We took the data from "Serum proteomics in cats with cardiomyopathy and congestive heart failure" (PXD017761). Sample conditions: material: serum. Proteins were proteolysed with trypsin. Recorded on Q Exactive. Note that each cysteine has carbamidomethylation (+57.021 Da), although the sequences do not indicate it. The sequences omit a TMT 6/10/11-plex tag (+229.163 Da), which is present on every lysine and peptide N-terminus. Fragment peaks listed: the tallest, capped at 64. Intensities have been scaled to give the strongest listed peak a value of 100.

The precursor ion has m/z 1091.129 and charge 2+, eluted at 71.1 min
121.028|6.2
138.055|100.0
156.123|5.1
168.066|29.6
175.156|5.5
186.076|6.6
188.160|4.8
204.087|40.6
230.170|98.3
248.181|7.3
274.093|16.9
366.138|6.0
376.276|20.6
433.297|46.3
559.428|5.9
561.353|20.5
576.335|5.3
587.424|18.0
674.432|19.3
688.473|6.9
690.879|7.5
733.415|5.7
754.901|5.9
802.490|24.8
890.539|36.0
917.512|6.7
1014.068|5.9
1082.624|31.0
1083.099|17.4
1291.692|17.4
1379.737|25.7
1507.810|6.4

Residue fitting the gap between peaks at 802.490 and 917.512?
Gap 115.022: aspartate (D), residue mass 115.027.

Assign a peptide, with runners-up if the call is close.
KTSDFNLDQLQGK (confidence 99%)

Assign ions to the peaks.
230.170: whole tag
376.276: y1
433.297: y2
559.428: a1
561.353: y3
576.335: b6²⁺
587.424: b1
674.432: y4
688.473: b2
802.490: y5
890.539: b4
917.512: y6
1082.624: parent-NH3²⁺
1379.737: b8
1507.810: b9

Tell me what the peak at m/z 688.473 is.
The peak at m/z 688.473 is the ion b2, which here means the first 2 residues (KT), charge 1+.

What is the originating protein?
Serotransferrin (TF, A0ABI7XZV6), residues 122 to 134.

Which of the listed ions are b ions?
b1, b2, b4, b6, b8 and b9.